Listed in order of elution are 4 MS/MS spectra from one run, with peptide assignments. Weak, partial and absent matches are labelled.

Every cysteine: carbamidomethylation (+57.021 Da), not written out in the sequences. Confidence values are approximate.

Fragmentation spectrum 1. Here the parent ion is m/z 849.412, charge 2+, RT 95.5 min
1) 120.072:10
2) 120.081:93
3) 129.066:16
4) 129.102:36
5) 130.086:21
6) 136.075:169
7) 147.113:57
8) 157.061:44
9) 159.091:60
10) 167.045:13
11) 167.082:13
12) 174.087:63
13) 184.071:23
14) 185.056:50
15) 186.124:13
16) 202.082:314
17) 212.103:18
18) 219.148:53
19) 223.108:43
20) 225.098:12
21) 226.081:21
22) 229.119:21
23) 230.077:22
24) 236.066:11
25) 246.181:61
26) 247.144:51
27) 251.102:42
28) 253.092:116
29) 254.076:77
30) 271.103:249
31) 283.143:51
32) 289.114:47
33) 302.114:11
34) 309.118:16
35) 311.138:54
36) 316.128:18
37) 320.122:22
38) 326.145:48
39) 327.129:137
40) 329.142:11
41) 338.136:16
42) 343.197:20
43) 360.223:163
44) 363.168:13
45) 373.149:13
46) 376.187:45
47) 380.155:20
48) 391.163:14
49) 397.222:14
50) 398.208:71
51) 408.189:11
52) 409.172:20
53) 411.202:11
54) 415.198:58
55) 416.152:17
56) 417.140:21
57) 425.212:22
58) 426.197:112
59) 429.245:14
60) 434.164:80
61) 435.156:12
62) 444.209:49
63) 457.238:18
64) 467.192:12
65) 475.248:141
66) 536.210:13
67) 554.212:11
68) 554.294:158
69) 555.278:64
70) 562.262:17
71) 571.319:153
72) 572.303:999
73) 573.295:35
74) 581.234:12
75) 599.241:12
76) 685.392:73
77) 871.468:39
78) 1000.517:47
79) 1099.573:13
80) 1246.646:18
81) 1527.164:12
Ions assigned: no assignments
Potential peptides: no peptide assigned

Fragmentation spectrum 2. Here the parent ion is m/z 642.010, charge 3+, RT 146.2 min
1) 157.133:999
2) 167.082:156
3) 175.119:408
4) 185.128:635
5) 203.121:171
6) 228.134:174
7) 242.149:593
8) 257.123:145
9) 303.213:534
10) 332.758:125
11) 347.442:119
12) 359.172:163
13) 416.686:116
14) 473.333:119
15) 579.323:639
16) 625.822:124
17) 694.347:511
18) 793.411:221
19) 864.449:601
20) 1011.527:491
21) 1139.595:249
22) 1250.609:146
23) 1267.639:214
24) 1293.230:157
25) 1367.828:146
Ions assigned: no assignments
Potential peptides: none found

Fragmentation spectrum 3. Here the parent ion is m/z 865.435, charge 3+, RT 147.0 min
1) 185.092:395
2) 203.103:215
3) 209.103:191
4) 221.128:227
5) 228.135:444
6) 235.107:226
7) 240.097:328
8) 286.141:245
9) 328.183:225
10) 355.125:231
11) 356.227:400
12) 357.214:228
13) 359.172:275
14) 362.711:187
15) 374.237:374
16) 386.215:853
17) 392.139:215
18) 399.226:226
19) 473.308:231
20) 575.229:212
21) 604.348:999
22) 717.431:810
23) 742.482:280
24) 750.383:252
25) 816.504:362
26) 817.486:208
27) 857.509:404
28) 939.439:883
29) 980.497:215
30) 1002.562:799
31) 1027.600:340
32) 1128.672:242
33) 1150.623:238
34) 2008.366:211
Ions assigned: no assignments
Potential peptides: no peptide assigned

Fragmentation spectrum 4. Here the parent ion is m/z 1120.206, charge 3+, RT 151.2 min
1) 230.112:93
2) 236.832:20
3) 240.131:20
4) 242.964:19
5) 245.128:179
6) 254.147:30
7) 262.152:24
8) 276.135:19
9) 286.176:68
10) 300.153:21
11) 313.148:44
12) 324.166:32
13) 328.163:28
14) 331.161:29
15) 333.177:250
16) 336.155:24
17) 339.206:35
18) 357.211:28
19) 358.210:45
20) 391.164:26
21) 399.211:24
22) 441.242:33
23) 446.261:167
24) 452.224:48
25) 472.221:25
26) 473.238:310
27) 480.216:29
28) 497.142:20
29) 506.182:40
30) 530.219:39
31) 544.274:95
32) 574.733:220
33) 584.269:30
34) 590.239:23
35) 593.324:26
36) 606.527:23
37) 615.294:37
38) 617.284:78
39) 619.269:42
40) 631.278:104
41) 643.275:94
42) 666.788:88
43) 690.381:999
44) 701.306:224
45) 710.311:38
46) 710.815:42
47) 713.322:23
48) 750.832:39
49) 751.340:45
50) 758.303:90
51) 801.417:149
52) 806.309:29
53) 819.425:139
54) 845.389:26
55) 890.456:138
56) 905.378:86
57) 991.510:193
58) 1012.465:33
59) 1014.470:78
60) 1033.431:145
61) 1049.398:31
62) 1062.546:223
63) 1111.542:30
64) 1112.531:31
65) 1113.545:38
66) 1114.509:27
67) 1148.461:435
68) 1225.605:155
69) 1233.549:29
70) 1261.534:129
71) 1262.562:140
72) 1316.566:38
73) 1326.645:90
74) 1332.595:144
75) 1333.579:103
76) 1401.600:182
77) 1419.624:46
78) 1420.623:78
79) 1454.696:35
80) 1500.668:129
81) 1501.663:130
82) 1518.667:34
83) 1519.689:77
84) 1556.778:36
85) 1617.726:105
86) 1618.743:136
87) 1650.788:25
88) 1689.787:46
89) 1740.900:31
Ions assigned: no assignments
Potential peptides: unidentified

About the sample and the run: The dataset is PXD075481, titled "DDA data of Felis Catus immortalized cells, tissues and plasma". The sample was taken from Felis catus. Sample conditions: material: brain tissue; health: healthy. Proteolysis was carried out with trypsin. Recorded with HCD fragmentation (instrument: Q Exactive HF).